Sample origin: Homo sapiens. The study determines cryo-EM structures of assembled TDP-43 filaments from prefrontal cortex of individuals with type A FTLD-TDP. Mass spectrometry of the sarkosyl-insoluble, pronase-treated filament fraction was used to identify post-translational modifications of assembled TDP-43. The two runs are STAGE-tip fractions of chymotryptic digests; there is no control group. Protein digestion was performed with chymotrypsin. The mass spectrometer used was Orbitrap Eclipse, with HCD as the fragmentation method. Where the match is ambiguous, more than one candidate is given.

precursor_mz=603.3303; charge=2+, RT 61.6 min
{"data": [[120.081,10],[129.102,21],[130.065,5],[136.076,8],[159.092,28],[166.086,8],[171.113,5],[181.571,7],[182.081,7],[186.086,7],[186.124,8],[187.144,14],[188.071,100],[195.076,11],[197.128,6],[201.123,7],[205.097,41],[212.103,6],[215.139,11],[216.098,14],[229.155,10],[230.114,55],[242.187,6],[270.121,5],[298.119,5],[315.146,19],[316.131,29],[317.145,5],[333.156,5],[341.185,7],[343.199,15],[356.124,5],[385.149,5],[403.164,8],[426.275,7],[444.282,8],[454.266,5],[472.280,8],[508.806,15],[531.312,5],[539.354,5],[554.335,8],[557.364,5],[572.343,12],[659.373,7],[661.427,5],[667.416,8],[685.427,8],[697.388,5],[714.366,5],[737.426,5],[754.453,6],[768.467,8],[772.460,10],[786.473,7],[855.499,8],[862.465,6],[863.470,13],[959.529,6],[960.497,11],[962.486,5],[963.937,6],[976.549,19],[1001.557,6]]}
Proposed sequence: TQLKTITSQW
Est. probability: 0.99
Elemental formula: C54H88N14O17 | Error: +0.7 ppm | Share of listed intensity explained: 52% | Backbone bonds with an ion: 7 of 9 | Measured neutral mass: 1204.646 Da | Residues whose order the peaks leave open: T1-Q2, K4-T5
Peak assignments:
y1: 205.097
y2: 333.156
y7: 863.470
y8: 976.549
b2: 230.114
b3: 343.199
b5: 572.343
b6: 685.427
b7: 786.473
b9: 1001.557
y2-18: 315.146
y2-17: 316.131
y3-17: 403.164
y8-17: 959.529
b2-18: 212.103
b4-17: 454.266
b5-18: 554.335
b6-18: 667.416
b7-18: 768.467
b8-18: 855.499
internal-TI-28: 187.144
internal-TI-18: 197.128
internal-TI: 215.139
internal-SQ: 216.098
internal-LK: 242.187
internal-TSQ: 317.145
internal-KTIT: 444.282
imm W: 159.092